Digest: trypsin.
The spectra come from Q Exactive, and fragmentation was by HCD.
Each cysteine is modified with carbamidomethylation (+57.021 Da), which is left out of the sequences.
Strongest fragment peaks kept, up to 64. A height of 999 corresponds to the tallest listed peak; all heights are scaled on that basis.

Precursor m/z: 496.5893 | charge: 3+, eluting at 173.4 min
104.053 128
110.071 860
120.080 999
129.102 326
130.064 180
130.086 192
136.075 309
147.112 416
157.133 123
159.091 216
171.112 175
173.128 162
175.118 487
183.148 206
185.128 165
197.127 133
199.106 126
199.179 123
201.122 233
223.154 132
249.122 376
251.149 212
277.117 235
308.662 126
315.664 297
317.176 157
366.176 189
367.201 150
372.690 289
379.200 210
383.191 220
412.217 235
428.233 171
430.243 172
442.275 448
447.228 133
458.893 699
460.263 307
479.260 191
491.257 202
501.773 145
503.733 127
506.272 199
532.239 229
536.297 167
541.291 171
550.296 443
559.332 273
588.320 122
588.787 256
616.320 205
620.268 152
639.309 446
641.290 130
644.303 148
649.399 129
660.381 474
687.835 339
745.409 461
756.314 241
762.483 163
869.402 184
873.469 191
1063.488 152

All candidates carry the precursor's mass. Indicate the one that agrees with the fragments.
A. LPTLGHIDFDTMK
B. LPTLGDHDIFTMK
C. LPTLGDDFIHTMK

A - LPTLGHIDFDTMK. The matched b and y ions number 11 for A, 8 for B and 8 for C.

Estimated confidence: 99%
Annotated peaks: immonium F 120.080 | immonium H 110.071 | y12 3+ 458.893 | y11 2+ 639.309 | y1 147.112 | y12 2+ 687.835 | y1-H2O 129.102 | y10 2+ 588.787 | y6 756.314 | y9 2+ 532.239 | y3 379.200 | a2 183.148 | int. PTLGH 506.272 | y1-NH3 130.086 | int. HID 366.176 | y7 869.402 | y9 1063.488 | y5 641.290 | immonium M 104.053 | y8 2+ 503.733